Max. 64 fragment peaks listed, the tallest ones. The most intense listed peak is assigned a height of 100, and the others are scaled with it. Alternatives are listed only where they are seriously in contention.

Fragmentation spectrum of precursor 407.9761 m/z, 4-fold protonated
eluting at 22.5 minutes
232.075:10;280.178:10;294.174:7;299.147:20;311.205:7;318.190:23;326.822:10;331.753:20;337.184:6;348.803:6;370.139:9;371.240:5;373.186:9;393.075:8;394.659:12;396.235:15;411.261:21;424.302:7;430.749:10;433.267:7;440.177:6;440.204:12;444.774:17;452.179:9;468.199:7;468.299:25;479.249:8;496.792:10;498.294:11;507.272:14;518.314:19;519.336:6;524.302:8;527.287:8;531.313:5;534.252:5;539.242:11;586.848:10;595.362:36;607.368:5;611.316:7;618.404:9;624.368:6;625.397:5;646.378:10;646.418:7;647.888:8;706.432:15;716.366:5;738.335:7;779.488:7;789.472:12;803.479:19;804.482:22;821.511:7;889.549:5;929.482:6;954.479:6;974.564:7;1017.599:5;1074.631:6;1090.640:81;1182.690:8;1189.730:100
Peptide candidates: {"AC[Carbamidomethyl]AHVVGNPVRPPVR": "90%"}
Modified residues: carbamidomethylation on C2
Calculated mass: 1627.8729 Da
Mass error: +1.5 ppm
Intensity explained: 40%
Bonds covered: 5 of 14
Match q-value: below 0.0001
Measured neutral mass: 1627.875 Da
Residues the ladder does not order: A1-C2, A3-H4, V6-R11, P13-R15
Explained peaks:
371.240 → y(3)
468.299 → y(4)
1090.640 → y(10)
1189.730 → y(11)
595.362 → y(11)^2
232.075 → b(2)
440.177 → b(4)
539.242 → b(5)
607.368 → y(5)-17
706.432 → y(6)-17
803.479 → y(7)-17
974.564 → y(9)-17
586.848 → y(11)-17^2

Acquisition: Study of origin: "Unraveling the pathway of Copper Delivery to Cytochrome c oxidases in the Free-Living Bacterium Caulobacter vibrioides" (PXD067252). The sample analysed here came from Caulobacter vibrioides NA1000. Recorded for this sample: strain: NA1000; material: whole cells. Proteolysis: trypsin. The mass spectrometer was timsTOF Pro.